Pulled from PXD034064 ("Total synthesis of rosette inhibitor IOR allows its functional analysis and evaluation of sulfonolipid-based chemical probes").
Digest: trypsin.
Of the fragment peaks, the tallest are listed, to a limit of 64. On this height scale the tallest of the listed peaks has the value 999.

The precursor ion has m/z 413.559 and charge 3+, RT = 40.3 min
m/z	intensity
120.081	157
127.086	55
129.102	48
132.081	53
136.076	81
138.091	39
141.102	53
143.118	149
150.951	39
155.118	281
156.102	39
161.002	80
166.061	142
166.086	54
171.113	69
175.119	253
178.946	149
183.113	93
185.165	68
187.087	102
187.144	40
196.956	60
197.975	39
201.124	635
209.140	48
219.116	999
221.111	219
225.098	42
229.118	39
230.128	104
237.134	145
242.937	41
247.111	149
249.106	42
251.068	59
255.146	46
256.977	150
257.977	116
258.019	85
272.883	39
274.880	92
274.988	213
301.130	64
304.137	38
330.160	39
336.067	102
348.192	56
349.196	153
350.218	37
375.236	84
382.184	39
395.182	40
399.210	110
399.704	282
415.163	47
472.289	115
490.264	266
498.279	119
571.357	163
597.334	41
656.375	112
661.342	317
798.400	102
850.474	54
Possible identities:
  DLIVHYVSHR 99%
Modified residues: none
Monoisotopic mass: 1237.6568 Da
Protein match: DNA gyrase subunit A (gyrA, A0A918UL04)
Protein positions: 349-358
Precursor neutral mass: 1237.655 Da
Residues whose order the peaks leave open: D1-L2, I3-V4, S8-H9
Annotated peaks:
120.081	157	?
127.086	55	?
129.102	48	?
132.081	53	?
136.076	81	imm Y
138.091	39	?
141.102	53	?
143.118	149	?
150.951	39	?
155.118	281	?
156.102	39	?
161.002	80	?
166.061	142	?
166.086	54	?
171.113	69	?
175.119	253	y1
178.946	149	?
183.113	93	?
185.165	68	?
187.087	102	?
187.144	40	?
196.956	60	?
197.975	39	?
201.124	635	a2
209.140	48	?
219.116	999	?
221.111	219	?
225.098	42	?
229.118	39	b2
230.128	104	?
237.134	145	?
242.937	41	?
247.111	149	?
249.106	42	?
251.068	59	?
255.146	46	?
256.977	150	?
257.977	116	?
258.019	85	?
272.883	39	?
274.880	92	?
274.988	213	?
301.130	64	?
304.137	38	?
330.160	39	?
336.067	102	?
348.192	56	?
349.196	153	?
350.218	37	IVH internal
375.236	84	?
382.184	39	y3-NH3
395.182	40	?
399.210	110	y3
399.704	282	y6++
415.163	47	?
472.289	115	?
490.264	266	?
498.279	119	y4
571.357	163	?
597.334	41	?
656.375	112	?
661.342	317	y5
798.400	102	y6
850.474	54	?